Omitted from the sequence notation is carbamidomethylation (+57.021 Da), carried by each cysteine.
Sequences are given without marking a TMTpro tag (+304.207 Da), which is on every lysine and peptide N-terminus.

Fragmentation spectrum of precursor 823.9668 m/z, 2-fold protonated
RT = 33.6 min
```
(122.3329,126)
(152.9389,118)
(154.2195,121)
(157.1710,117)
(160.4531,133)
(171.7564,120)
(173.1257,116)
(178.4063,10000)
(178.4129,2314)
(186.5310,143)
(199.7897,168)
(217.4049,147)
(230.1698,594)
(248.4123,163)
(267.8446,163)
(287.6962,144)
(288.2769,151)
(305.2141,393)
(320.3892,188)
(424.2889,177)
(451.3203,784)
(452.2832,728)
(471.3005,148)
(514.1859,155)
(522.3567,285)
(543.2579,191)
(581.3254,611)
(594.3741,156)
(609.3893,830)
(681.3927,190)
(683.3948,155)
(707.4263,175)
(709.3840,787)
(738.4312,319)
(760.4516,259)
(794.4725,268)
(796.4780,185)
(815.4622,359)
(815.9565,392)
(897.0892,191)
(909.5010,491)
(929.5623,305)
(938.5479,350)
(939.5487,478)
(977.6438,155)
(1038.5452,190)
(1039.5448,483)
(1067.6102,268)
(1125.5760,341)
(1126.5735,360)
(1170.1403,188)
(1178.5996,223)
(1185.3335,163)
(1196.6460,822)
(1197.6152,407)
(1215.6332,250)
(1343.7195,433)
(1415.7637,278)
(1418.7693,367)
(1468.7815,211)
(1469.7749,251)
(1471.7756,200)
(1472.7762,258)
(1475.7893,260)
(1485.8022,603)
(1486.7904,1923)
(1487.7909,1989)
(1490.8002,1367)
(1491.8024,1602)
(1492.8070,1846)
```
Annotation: 451.3203 = y_1+, 522.3567 = y_2+, 609.3893 = y_3+, 738.4312 = y_4+, 938.5479 = y_6+, 452.2832 = b_1+, 581.3254 = b_2+, 709.3840 = b_3+, 909.5010 = b_5+, 1038.5452 = b_6+, 1125.5760 = b_7+, 1178.5996 = b_8-H2O+, 424.2889 = a_1+, 681.3927 = a_3+, 305.2141 = tag ion, 1126.5735 = b_7+ M+1
Assignment: FEQLSESAK
ID confidence: secure
PTMs: only the fixed ones
Chemical formula: C61[13C]14H121N13[15N]4O23
Calculated mass: 1645.9172 Da
Protein: Sorting nexin-5 (SNX5, Q9Y5X3)
Position in protein: 350-358
Taxon: Homo sapiens
Measured neutral mass: 1645.919 Da
Residues whose order the peaks leave open: L4-S5

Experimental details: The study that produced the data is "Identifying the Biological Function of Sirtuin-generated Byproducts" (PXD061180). In terms of species, the sample is from Homo sapiens. Proteins were proteolysed with trypsin. The measurements used Orbitrap Fusion Lumos as the mass spectrometer and HCD for fragmentation.